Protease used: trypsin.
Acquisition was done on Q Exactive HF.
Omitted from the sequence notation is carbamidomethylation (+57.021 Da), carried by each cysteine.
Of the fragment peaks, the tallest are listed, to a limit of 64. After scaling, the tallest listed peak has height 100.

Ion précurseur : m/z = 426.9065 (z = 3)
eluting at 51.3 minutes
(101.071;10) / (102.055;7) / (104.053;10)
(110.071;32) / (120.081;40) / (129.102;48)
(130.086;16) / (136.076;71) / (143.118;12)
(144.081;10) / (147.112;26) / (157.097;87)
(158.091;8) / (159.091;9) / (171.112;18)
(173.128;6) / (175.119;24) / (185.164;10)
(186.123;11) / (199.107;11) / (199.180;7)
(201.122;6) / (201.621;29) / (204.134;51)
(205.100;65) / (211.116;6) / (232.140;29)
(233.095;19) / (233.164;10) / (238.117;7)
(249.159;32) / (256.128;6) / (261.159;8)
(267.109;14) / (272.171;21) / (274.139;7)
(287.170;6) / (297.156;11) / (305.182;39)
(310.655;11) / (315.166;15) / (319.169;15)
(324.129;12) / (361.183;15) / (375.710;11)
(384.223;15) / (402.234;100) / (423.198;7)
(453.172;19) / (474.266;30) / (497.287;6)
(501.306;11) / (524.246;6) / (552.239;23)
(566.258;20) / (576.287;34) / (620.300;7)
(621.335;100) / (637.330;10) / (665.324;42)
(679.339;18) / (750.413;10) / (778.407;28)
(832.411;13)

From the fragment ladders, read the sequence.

Taking the precursor at m/z 426.9065 with its charge of 3+, we get a neutral mass of 1277.698 Da.

The y series is read from the C-terminus and starts from water plus a proton (19.018):
y1 147.112: +128.094 = K
y2 204.134: +57.022 = G
y3 305.182: +101.048 = T
y4 402.234: +97.052 = P
y5 501.306: +99.072 = V
Remainder from the last y ion to MH+: 777.40 = an open gap

The b ions, taken from the N-terminus, build up from a proton (1.007):
b 157.097: +156.090 = possibly R, or G + V (order not shown)
b 423.198: +266.101 = possibly E + H (order not shown)
b 552.239: +129.041 = E
b 665.324: +113.085 = L/I
b 778.407: +113.083 = L/I

So far the sequence reads [156.090 Da][266.101 Da]ELLVPTGK, with masses in place of the unread parts. Read L as L or I.

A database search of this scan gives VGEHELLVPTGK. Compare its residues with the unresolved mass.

The gap of 156.090 is VG, calculated 156.090.
The gap of 266.101 is EH, calculated 266.102.
The whole peptide comes to 1277.698 Da, against 1277.698 measured.

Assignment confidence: 0.99
Peak assignments: {"402.234": "y4", "157.097": "b2", "204.134": "y2", "129.102": "a2", "665.324": "b6", "305.182": "y3", "110.071": "immonium H", "201.621": "y4^2", "778.407": "b7", "147.112": "y1", "552.239": "b5", "453.172": "int(GEHE)", "130.086": "y1-NH3", "384.223": "y4-H2O", "324.129": "int(GEH)", "186.123": "y2-H2O", "501.306": "y5", "750.413": "a7", "637.330": "a6", "238.117": "int(PTG-H2O)", "102.055": "immonium E", "423.198": "b4", "497.287": "y9^2", "287.170": "y3-H2O", "524.246": "a5", "256.128": "int(PTG)"}